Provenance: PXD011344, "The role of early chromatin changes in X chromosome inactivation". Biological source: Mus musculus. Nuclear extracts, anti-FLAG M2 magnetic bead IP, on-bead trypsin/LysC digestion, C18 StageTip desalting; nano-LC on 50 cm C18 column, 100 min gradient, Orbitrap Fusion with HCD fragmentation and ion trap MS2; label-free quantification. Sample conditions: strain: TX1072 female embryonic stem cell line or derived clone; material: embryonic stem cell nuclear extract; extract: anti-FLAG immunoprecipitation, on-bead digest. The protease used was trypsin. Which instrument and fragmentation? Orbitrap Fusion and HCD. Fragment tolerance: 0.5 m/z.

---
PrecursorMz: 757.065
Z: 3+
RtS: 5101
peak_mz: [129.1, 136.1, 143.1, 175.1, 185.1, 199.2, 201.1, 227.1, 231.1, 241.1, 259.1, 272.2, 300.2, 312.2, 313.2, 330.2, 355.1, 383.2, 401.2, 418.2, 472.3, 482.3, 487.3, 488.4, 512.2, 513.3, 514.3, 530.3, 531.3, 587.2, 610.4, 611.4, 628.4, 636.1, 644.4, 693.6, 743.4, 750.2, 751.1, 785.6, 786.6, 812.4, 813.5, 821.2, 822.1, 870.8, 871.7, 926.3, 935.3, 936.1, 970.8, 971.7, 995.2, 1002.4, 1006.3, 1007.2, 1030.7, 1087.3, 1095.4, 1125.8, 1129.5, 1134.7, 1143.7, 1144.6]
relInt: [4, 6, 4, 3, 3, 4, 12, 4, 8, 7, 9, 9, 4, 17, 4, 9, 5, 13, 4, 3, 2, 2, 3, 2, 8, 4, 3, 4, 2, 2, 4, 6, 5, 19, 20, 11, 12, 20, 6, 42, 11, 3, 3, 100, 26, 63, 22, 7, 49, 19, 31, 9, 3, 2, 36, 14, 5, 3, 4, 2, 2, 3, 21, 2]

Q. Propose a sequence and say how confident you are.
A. EEAAEVAALDVANIISSTGRPR (prob. 99%)

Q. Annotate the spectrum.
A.
| m/z | ion |
|---|---|
| 175.1 | y1 |
| 201.1 | b4++ |
| 231.1 | a2 |
| 241.1 | b2-H2O |
| 259.1 | b2 |
| 272.2 | y2 |
| 312.2 | b3-H2O |
| 330.2 | b3 |
| 383.2 | b4-H2O |
| 401.2 | b4 |
| 512.2 | b5-H2O |
| 530.3 | b5 |
| 611.4 | b6-H2O |
| 636.1 | y12++ |
| 693.6 | y13++ |
| 743.4 | y7-NH3 or a8 |
| 750.2 | y14++ |
| 785.6 | y15++ |
| 821.2 | y16++ |
| 870.8 | y17++ |
| 935.3 | y18++ |
| 970.8 | y19++ |
| 1006.3 | y20++ |

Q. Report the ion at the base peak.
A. Identity of m/z 821.2: y16++ - the last 16 residues (AALDVANIISSTGRPR), charge 2+.

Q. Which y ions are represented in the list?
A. y1, y2, y12, y13, y14, y15, y16, y17, y18, y19 and y20.